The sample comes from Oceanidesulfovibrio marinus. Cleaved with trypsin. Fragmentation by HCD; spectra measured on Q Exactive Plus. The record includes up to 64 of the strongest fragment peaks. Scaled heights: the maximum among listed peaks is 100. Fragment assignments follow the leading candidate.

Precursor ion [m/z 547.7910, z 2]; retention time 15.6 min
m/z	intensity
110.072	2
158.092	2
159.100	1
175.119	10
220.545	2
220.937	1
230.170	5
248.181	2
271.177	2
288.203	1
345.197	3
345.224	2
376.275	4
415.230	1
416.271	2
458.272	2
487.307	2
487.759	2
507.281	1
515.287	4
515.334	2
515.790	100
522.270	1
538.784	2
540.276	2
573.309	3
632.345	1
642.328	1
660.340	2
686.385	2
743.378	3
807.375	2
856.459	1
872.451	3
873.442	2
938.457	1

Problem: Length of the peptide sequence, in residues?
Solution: The peptide is 7 residues long.

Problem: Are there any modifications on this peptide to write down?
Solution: Yes, this peptide carries a TMT 6/10/11-plex tag on the N-terminus and oxidation on M5.

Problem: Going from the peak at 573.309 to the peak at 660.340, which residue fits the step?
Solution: The separation is 87.031, consistent with serine (S) at residue mass 87.032.

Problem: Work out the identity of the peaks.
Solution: 175.12 [y1 +R], 288.20 [y2 +I], 522.27 [y4 +SM(ox)], 345.20 [b1 +(tmt)-D], 573.31 [b3 +VE], 660.34 [b4 +S], 807.38 [b5 +M(ox)], 158.09 [y1-NH3], 271.18 [y2-NH3], 458.27 [y4-CH4SO], 686.39 [y6-CH4SO], 642.33 [b4-H2O], 743.38 [b5-CH4SO], 856.46 [b6-CH4SO], 416.27 [a2], 632.35 [a4], 515.79 [precursor-CH4SO 2+], 538.78 [precursor-H2O 2+], 230.17 [tag ion]

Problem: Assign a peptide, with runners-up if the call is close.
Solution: (tmt)-DVESM(ox)IR (confidence 0.99)

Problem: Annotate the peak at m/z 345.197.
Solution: m/z 345.197 is identified as b1, representing the first residue (D), charge 1+.

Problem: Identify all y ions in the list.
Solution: y1, y2 and y4.